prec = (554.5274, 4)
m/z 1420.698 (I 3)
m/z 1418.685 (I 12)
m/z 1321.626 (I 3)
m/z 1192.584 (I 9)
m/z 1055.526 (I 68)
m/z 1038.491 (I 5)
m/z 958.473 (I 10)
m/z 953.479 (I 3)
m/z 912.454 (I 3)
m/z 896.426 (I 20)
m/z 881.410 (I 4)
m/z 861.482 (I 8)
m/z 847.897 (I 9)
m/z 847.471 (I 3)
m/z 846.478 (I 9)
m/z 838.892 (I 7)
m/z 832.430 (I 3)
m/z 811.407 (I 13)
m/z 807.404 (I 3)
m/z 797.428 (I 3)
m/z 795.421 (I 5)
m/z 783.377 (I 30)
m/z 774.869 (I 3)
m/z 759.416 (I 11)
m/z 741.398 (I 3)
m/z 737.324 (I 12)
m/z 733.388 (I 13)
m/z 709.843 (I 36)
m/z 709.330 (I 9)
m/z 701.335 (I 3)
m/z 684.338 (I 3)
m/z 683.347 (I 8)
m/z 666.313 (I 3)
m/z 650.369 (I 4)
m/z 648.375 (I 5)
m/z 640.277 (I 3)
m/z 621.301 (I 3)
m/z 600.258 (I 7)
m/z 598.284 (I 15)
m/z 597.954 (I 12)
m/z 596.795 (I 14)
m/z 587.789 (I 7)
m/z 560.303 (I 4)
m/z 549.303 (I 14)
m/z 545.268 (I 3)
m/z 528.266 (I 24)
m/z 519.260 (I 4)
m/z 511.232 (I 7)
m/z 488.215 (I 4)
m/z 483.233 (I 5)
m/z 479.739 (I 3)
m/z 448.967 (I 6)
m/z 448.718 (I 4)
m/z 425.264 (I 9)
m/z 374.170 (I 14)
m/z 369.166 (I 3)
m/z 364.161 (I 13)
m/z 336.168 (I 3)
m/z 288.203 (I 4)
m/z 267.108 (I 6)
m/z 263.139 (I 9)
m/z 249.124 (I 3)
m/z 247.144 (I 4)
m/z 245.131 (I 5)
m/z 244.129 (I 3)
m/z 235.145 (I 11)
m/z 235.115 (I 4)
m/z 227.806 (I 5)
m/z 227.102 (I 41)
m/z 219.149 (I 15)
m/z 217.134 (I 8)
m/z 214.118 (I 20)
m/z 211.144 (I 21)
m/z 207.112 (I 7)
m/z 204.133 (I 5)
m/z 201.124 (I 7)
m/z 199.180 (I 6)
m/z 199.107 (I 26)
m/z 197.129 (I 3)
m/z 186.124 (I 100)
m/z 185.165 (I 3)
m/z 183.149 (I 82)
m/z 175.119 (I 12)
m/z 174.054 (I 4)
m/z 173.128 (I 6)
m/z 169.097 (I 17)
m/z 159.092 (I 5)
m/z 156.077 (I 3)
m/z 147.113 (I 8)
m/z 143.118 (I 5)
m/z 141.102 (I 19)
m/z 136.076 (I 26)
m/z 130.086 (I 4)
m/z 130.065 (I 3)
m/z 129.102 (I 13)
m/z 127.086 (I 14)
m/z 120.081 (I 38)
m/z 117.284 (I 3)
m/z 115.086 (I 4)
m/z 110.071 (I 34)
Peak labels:
110.07 → imm. H
120.08 → imm. F
175.12 → y1
183.15 → internal PL-CO
186.12 → a2
197.13 → internal VP
199.11 → internal PE-CO
211.14 → internal PL
214.12 → b2
227.10 → internal PE
267.11 → internal EH
288.20 → y2
364.16 → internal PEH
374.17 → internal PEF
425.26 → y3
479.74 → y7(2+)
511.23 → internal FPEH
519.26 → y8-H2O(2+)
528.27 → y8(2+)
587.79 → y9-H2O(2+)
596.80 → y9(2+)
597.95 → y14(3+)
598.28 → y14(3+) 13C
666.31 → y5-NH3
683.35 → y5
701.34 → y11-NH3(2+)
709.84 → y11(2+)
737.32 → internal PEFPEH
774.87 → y12-NH3(2+)
783.38 → y12(2+)
811.41 → y6
838.89 → y13-H2O(2+)
847.90 → y13(2+)
896.43 → y14(2+)
958.47 → y7
1038.49 → y8-NH3
1055.53 → y8
1192.58 → y9
1321.63 → y10
1418.69 → y11
Rank 1: NVPLPEFPEHPFQEEHLR
Match confidence: secure, 99%
Mods: none | Molecular formula: C102H147N27O29 | Precursor mass error: -2.4 ppm | Explained intensity: 67% | Protein: Insulin-degrading enzyme (Ide, Q9JHR7) | Taxon: Mus musculus | Observed mass: 2214.080 Da | Order not fixed by the main ion series: N1-V2, P3-L4

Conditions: The sample analysed here came from Mus musculus. Digested with trypsin. The measurements used Orbitrap Exploris 480 as the mass spectrometer and HCD for fragmentation.